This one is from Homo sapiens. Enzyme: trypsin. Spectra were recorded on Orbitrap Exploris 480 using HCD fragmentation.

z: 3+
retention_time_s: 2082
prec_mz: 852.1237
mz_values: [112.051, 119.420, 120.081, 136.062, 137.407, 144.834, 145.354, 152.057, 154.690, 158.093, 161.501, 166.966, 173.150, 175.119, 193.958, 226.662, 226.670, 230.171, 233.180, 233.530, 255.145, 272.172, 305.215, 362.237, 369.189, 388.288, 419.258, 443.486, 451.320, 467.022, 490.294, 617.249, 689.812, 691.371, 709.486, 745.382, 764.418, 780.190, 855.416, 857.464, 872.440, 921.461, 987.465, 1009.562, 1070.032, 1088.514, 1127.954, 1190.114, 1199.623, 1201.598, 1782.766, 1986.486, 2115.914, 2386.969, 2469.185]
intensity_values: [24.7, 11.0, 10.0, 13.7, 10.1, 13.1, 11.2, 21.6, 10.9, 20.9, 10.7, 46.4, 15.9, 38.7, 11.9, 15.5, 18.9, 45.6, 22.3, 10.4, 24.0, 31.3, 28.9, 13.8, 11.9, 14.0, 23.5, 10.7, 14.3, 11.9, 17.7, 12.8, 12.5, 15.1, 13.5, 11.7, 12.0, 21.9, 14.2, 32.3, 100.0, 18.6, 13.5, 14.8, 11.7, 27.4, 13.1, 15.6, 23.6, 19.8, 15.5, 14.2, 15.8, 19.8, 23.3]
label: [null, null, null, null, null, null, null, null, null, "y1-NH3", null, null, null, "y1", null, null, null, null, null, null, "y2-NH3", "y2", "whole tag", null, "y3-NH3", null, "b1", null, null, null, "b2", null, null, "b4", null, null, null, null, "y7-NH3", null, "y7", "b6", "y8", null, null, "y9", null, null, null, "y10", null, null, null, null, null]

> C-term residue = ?
The residue is arginine (R).

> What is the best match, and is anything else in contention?
1. [TMTpro]-NASNTEK[TMTpro]LTDQVMQNPR, near certain, 99%